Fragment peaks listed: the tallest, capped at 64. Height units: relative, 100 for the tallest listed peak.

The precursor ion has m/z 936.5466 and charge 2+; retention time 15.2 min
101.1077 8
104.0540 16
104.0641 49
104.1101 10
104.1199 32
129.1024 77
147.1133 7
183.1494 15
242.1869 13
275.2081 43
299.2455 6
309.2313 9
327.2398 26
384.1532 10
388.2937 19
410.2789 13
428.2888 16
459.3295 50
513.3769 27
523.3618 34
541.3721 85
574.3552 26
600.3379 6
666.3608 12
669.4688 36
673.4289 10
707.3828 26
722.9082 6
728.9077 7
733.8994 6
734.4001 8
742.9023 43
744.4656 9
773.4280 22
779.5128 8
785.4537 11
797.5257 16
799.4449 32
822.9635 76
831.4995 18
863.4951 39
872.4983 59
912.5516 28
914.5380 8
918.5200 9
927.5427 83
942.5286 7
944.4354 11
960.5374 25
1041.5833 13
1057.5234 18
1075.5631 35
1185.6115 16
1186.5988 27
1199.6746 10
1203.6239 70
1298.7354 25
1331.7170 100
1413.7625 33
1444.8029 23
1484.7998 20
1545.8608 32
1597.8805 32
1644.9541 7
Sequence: KVVTIKQDESAVDALKK (confidence 0.99)
Mods: none | Elemental formula: C82H146N22O27 | Calculated mass: 1871.0728 Da | Error: +3.1 ppm | Explained intensity: 87% | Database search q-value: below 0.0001 | Protein: Conserved hypothetical archaeal protein with 2 CBS domains (MMP0407, Q6M064) | Protein positions: 81-97 | Protein's organism: Methanococcus maripaludis | Neutral mass: 1871.079 Da | Order not shown by the fragments: none
Fragment matches: 147.1133 y1, 275.2081 y2, 388.2937 y3, 459.3295 y4, 574.3552 y5, 673.4289 y6, 744.4656 y7, 831.4995 y8, 960.5374 y9, 1075.5631 y10, 1203.6239 y11, 1331.7170 y12, 666.3608 y12 2+, 1444.8029 y13, 722.9082 y13 2+, 1545.8608 y14, 773.4280 y14 2+, 822.9635 y15 2+, 872.4983 y16 2+, 327.2398 b3, 428.2888 b4, 541.3721 b5, 669.4688 b6, 797.5257 b7, 912.5516 b8, 1199.6746 b11, 600.3379 b11 2+, 1298.7354 b12, 1413.7625 b13, 707.3828 b13 2+, 1484.7998 b14, 742.9023 b14 2+, 1597.8805 b15, 799.4449 b15 2+, 863.4951 b16 2+, 129.1024 y1-H2O, 942.5286 y9-H2O, 1185.6115 y11-H2O, 1186.5988 y11-NH3, 309.2313 b3-H2O, 410.2789 b4-H2O, 523.3618 b5-H2O, 779.5128 b7-H2O, 733.8994 b14-H2O 2+, 101.1077 a1, 299.2455 a3, 513.3769 a5, 927.5427 precursor-H2O 2+, 242.1869 IK internal, 734.4001 b14-H2O 2+ M+1

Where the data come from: The study covers Nitratidesulfovibrio vulgaris str. Hildenborough and Methanococcus maripaludis S2. Sample conditions: treatment: monoculture; material: whole cells; medium: CCMA medium, anaerobic, 37 °C; time: stationary phase. Digestion was done with trypsin. The mass spectrometer used was Orbitrap Exploris 480, with HCD as the fragmentation method.